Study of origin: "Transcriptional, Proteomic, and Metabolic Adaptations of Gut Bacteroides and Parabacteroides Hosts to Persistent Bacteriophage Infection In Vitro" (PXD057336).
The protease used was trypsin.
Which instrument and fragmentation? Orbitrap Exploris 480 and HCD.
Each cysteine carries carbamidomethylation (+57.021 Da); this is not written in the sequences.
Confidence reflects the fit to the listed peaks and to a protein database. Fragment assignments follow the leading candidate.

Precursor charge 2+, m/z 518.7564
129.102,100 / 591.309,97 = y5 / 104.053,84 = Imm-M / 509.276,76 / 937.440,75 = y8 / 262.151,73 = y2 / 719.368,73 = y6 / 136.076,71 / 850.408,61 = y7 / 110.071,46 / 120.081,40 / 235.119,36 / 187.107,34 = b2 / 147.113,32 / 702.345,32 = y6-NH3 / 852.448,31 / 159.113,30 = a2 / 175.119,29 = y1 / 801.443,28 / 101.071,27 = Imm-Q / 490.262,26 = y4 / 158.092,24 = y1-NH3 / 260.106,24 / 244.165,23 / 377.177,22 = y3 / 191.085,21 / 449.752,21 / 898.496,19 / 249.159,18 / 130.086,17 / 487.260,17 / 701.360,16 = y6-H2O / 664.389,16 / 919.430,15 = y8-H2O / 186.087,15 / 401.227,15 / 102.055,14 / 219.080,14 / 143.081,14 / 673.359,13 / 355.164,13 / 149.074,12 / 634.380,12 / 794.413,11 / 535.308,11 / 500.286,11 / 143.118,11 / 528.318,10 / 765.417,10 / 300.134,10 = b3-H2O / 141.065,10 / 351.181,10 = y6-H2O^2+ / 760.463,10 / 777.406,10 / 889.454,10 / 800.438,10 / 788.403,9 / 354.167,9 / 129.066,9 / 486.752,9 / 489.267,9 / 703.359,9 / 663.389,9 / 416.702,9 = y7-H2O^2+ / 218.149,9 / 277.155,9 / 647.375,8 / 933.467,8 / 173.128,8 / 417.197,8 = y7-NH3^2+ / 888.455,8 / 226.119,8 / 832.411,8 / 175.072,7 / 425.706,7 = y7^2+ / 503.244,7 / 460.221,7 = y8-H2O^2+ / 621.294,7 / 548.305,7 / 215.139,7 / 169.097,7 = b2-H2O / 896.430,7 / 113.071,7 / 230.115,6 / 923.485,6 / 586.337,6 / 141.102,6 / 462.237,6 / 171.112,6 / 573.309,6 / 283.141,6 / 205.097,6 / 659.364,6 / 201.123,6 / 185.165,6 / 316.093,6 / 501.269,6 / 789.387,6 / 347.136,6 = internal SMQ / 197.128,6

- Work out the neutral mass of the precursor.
  With 1.00728 as the proton mass, (m/z − 1.00728) × 2 = 1035.498 Da.

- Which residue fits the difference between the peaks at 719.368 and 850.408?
  The residue matching the gap of 131.040 is methionine (M), residue mass 131.040.

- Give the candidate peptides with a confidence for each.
  #1 VSMQTIDSR (confident)

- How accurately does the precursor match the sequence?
  The calculated value is m/z 518.7582, and the resulting error is -3.5 ppm.

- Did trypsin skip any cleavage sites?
  Zero.